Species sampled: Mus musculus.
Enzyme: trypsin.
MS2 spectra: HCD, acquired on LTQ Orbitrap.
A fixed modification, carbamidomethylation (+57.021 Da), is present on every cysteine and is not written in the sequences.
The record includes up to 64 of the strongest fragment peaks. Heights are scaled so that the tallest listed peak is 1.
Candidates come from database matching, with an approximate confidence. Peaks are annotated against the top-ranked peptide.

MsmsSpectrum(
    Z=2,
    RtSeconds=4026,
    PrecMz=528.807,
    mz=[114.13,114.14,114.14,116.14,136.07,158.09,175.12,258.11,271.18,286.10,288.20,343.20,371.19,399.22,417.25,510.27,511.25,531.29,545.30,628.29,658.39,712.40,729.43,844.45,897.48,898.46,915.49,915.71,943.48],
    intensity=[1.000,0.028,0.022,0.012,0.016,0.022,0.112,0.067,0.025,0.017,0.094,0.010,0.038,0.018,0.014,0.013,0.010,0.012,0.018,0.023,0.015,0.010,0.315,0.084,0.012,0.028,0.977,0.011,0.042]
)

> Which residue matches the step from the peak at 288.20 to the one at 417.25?
The spacing of 129.05 matches glutamate (E), whose residue mass is 129.04.

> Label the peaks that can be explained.
175.12 [y1], 288.20 [y2], 417.25 [y3], 545.30 [y4], 658.39 [y5], 729.43 [y6], 844.45 [y7], 915.49 [y8], 399.22 [b4], 158.09 [y1-NH3], 271.18 [y2-NH3], 712.40 [y6-NH3], 897.48 [y8-H2O], 898.46 [y8-NH3], 114.13 [a1], 258.11 [int QE], 371.19 [int LQE]

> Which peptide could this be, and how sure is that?
  (me2)-LADALQELR (confidence 90%)

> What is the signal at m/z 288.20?
The ion y2 gives the peak at m/z 288.20; it corresponds to the last 2 residues (LR), charge 1+.

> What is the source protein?
Prelamin-A/C (Lmna, P48678), residues 241 to 249.

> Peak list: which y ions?
y1, y2, y3, y4, y5, y6, y7 and y8.